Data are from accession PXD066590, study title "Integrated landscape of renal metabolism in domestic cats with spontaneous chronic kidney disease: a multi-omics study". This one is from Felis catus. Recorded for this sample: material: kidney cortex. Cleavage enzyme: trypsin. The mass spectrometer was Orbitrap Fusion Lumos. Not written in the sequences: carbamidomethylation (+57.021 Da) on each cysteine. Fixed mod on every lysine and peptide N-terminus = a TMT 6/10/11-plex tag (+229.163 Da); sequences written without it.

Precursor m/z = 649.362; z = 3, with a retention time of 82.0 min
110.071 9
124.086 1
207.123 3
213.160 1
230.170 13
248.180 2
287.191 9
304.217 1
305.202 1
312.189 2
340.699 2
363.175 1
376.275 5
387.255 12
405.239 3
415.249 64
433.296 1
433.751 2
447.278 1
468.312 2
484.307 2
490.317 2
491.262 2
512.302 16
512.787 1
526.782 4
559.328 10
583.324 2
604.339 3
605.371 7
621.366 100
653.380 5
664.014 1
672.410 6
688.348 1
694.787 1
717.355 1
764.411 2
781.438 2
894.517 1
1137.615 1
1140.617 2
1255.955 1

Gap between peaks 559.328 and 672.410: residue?
The distance between the peaks is 113.082, which fits the residue mass of leucine or isoleucine (L/I), 113.084.

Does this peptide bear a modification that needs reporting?
Yes, the peptide is modified: deamidation on N7.

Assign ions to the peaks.
230.170 [whole tag], 559.328 [b3], 110.071 [immonium H], 672.410 [b4], 376.275 [y1], 653.380 [y3], 526.782 [b8(2+)], 405.239 [b5(2+)], 490.317 [y2], 491.262 [b7(2+)], 781.438 [y4], 433.751 [b6(2+)], 583.324 [b9(2+)], 764.411 [y4-NH3], 894.517 [y5], 1137.615 [y8]

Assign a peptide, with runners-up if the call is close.
  LTDIHGN[+0.9840]ALQYNK (98%)